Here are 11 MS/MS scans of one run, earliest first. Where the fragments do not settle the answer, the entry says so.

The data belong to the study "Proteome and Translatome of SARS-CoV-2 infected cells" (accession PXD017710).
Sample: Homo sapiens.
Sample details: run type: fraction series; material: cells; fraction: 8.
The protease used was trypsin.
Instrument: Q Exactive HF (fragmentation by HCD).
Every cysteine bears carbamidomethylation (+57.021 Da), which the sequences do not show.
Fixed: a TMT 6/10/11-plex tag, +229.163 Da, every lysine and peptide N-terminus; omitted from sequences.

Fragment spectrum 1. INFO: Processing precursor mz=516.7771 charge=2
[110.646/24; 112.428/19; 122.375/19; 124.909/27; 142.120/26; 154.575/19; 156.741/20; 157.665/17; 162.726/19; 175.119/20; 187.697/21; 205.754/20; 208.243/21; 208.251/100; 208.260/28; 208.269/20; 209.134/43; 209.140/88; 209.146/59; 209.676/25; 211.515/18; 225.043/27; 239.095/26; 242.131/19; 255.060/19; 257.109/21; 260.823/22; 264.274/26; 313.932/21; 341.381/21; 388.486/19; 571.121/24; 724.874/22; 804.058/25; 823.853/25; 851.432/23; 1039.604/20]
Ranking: none found

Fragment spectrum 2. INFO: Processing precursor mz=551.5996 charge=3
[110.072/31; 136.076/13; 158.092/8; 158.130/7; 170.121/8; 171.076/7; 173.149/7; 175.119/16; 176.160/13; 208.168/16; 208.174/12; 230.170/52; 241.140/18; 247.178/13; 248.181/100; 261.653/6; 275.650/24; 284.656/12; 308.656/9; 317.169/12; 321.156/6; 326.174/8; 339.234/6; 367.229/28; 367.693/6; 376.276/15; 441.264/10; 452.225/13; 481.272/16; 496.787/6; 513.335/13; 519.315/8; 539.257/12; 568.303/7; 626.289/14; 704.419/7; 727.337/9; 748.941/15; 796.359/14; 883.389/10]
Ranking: unidentified

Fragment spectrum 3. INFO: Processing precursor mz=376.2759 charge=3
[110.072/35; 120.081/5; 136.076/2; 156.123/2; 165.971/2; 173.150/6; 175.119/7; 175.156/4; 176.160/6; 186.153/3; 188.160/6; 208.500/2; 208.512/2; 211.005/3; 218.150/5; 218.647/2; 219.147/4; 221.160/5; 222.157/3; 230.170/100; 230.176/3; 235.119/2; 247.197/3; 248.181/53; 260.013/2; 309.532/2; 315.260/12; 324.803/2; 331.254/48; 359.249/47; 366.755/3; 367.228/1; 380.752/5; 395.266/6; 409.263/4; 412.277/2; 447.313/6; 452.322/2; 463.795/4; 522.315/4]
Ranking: unidentified

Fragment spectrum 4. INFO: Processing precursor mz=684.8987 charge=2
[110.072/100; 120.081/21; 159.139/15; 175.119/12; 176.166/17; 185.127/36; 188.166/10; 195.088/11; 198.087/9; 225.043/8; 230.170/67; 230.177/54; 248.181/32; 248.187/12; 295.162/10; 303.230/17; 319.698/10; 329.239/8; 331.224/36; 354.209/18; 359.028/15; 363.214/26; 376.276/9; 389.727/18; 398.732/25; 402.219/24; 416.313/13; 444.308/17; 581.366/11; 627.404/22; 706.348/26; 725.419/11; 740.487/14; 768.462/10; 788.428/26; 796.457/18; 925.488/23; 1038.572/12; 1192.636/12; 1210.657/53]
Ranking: {"TGHSIAELRR": 0.55}
Matched peaks:
[110.072/100 <immonium H>; 120.081/21 <unknown>; 159.139/15 <unknown>; 175.119/12 <y1>; 176.166/17 <unknown>; 185.127/36 <unknown>; 188.166/10 <unknown>; 195.088/11 <unknown>; 198.087/9 <unknown>; 225.043/8 <unknown>; 230.170/67 <tag ion>; 230.177/54 <unknown>; 248.181/32 <unknown>; 248.187/12 <unknown>; 295.162/10 <unknown>; 303.230/17 <a1>; 319.698/10 <unknown>; 329.239/8 <unknown>; 331.224/36 <b1>; 354.209/18 <b5-H2O++>; 359.028/15 <unknown>; 363.214/26 <b5++>; 376.276/9 <unknown>; 389.727/18 <b6-H2O++>; 398.732/25 <b6++>; 402.219/24 <unknown>; 416.313/13 <unknown>; 444.308/17 <y3>; 581.366/11 <unknown>; 627.404/22 <unknown>; 706.348/26 <unknown>; 725.419/11 <b5>; 740.487/14 <unknown>; 768.462/10 <a6>; 788.428/26 <unknown>; 796.457/18 <b6>; 925.488/23 <unknown>; 1038.572/12 <unknown>; 1192.636/12 <unknown>; 1210.657/53 <unknown>]

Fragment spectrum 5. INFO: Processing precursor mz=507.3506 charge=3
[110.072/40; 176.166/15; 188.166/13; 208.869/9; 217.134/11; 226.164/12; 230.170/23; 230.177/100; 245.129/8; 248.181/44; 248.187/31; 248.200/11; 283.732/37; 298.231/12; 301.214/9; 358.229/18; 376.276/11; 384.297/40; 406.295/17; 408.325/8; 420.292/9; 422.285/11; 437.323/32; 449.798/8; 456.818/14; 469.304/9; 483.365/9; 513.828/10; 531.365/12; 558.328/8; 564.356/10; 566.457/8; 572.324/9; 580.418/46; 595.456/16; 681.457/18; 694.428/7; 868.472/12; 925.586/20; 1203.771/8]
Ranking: no reliable match

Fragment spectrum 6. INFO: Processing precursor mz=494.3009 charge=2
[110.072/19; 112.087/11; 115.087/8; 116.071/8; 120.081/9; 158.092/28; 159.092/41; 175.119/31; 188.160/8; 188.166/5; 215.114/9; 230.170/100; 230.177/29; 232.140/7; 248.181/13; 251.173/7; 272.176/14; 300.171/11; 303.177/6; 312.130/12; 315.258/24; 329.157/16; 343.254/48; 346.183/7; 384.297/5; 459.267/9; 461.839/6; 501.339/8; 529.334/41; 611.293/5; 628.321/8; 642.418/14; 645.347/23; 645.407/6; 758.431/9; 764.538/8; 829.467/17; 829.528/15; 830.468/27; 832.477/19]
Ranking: {"LWIGGGR": 0.35, "WLIGGGR": 0.15}
The order of two neighbouring residues is in doubt.
Matched peaks (best match):
[110.072/19 <unknown>; 112.087/11 <immonium R-NH3>; 115.087/8 <unknown>; 116.071/8 <unknown>; 120.081/9 <unknown>; 158.092/28 <y1-NH3>; 159.092/41 <immonium W>; 175.119/31 <y1>; 188.160/8 <unknown>; 188.166/5 <unknown>; 215.114/9 <y2-NH3>; 230.170/100 <tag ion>; 230.177/29 <unknown>; 232.140/7 <y2>; 248.181/13 <unknown>; 251.173/7 <unknown>; 272.176/14 <internal-WI-CO>; 300.171/11 <internal-WI>; 303.177/6 <unknown>; 312.130/12 <unknown>; 315.258/24 <a1>; 329.157/16 <y4-NH3>; 343.254/48 <b1>; 346.183/7 <y4>; 384.297/5 <unknown>; 459.267/9 <y5>; 461.839/6 <unknown>; 501.339/8 <a2>; 529.334/41 <b2>; 611.293/5 <unknown>; 628.321/8 <y6-NH3>; 642.418/14 <b3>; 645.347/23 <y6>; 645.407/6 <unknown>; 758.431/9 <unknown>; 764.538/8 <unknown>; 829.467/17 <unknown>; 829.528/15 <unknown>; 830.468/27 <unknown>; 832.477/19 <unknown>]

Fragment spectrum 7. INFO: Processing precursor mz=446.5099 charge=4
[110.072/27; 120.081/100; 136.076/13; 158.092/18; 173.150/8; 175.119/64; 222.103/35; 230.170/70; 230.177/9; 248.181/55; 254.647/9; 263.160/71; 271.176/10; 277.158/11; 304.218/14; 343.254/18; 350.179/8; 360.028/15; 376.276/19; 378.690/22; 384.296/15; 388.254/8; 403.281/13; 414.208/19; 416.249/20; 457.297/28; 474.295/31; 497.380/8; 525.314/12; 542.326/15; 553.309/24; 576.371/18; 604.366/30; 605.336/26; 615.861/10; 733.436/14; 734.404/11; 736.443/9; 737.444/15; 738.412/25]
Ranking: unassigned

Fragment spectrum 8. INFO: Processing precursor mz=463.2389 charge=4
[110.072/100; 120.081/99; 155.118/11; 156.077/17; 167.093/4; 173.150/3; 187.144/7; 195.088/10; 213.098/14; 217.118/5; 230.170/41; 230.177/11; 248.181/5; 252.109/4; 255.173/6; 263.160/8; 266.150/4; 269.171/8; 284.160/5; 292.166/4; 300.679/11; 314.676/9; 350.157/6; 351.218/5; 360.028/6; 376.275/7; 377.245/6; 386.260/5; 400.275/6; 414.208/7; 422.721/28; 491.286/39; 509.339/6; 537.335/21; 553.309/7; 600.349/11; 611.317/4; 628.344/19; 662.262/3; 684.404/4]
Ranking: not identified

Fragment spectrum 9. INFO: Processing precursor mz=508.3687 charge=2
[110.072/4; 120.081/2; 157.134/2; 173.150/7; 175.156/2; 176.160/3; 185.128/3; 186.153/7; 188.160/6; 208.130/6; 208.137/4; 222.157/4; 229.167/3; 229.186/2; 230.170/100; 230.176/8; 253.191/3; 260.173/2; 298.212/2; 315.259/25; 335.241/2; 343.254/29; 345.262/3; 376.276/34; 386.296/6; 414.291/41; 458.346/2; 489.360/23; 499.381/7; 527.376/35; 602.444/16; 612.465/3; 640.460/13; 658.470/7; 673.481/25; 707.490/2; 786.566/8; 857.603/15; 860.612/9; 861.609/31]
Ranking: unidentified

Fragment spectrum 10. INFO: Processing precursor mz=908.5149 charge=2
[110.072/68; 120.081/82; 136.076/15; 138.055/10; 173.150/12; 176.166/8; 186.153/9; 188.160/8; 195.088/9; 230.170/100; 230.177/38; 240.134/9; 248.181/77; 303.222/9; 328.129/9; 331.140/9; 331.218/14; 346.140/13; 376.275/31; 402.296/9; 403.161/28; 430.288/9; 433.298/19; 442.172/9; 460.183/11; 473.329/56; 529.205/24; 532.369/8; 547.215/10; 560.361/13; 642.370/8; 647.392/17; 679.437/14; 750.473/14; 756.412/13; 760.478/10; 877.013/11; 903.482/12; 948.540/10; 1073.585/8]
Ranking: not identified

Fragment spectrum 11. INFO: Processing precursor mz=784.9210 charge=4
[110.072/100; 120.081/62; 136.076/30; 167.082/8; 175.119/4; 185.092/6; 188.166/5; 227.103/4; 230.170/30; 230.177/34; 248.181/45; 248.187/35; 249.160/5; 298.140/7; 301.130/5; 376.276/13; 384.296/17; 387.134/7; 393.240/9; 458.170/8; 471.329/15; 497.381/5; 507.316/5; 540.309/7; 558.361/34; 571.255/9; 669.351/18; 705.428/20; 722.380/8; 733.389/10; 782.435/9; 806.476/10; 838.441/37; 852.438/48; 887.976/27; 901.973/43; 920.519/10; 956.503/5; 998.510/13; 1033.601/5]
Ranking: none found